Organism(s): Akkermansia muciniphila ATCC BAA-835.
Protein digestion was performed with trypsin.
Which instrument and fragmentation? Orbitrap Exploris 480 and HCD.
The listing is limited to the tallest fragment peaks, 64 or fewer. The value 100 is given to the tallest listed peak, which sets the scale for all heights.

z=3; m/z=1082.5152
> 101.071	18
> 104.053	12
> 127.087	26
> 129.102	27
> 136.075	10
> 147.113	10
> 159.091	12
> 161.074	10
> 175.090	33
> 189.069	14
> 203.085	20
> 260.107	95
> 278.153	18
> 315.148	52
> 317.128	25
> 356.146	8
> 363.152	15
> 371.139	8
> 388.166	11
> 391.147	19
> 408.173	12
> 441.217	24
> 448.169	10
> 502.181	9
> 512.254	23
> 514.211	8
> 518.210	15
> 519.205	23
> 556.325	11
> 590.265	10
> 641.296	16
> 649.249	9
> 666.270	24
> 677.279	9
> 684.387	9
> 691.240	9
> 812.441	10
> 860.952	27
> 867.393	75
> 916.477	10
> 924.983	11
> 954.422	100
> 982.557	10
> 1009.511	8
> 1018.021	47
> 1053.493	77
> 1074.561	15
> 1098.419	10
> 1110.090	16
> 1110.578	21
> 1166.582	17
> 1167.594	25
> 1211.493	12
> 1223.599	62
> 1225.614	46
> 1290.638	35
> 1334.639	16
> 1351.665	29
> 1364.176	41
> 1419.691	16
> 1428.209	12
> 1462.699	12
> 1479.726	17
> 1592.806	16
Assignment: AMGMQFMDDAIWQKLQQGIVSPEEAYMK
Probability correct: 0.99
Runners-up: none
Mods: none; Elemental formula: C143H221N35O43S4; Calculated monoisotopic mass: 3244.5065 Da; Precursor mass error: +5.3 ppm; Taxon: Akkermansia muciniphila
Identified fragments: 954.422 = y8, 260.107 = b3, 1053.493 = y9, 867.393 = y7, 1223.599 = y11, 315.148 = int WQ, 1018.021 = y17++, 1290.638 = y22++, 175.090 = a2, 1351.665 = y12, 860.952 = y15++, 129.102 = y1-H2O, 1167.594 = y20++, 317.128 = int GMQ, 441.217 = y3, 666.270 = b6, 512.254 = y4, 519.205 = b5, 203.085 = b2, 391.147 = b4, 101.071 = immonium Q, 278.153 = y2, 1479.726 = y13, 1166.582 = y10, 1334.639 = y12-NH3, 1419.691 = y24-NH3++, 1592.806 = y14, 641.296 = y5, 1110.090 = y19++, 1074.561 = y18++, 363.152 = a4, 189.069 = int MG, 1462.699 = y13-NH3, 1211.493 = b11, 104.053 = immonium M, 159.091 = immonium W, 924.983 = y16++, 556.325 = int IWQK, 147.113 = y1, 448.169 = int MGMQ, 136.075 = immonium Y, 161.074 = int MG-CO, 649.249 = b6-NH3, 502.181 = b5-NH3, 1009.511 = y17-NH3++, 356.146 = int PEE